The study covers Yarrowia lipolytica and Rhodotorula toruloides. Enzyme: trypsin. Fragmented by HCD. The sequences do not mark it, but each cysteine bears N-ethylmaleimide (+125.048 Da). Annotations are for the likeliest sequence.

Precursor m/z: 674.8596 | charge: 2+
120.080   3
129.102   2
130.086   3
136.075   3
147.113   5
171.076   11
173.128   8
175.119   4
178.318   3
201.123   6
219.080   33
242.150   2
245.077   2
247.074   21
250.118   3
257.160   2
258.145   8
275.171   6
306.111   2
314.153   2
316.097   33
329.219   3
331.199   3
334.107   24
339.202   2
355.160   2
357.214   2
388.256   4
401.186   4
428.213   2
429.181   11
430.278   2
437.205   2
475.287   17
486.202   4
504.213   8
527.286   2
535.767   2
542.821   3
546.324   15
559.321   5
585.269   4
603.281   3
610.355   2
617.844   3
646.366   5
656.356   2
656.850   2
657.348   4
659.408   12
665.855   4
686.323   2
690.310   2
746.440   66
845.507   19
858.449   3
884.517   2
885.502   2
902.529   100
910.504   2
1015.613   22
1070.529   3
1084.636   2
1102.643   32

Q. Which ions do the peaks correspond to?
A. 129.102: y1-18, 130.086: y1-17, 147.113: y1, 173.128: int. SL-28, 201.123: int. SL, 219.080: a2, 242.150: int. LQ, 247.074: b2, 257.160: y2-18, 258.145: y2-17, 275.171: y2, 306.111: a3, 316.097: b3-18, 334.107: b3, 357.214: int. SLGV, 388.256: y3, 429.181: b4-18, 475.287: y4, 486.202: b5-18, 504.213: b5, 542.821: y11-18^2, 546.324: y5, 585.269: b6-18, 603.281: b6, 659.408: y6, 665.855: parent-18^2, 690.310: b7, 746.440: y7, 845.507: y8, 884.517: y9-18, 885.502: y9-17, 902.529: y9, 1015.613: y10, 1084.636: y11-18, 1102.643: y11

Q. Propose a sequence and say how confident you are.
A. DMSLGVSLASLQK
Chance of being right: 99%
Other candidates: -

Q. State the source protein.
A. DNA sliding clamp PCNA (AAT19DRAFT_16318, A0A2T0A2Z8, Rhodotorula toruloides), residues 65 to 77 (shared; other genes: 3).

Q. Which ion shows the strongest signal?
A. The peak at m/z 902.529 is the ion y9, which here means the last 9 residues (GVSLASLQK), charge 1+.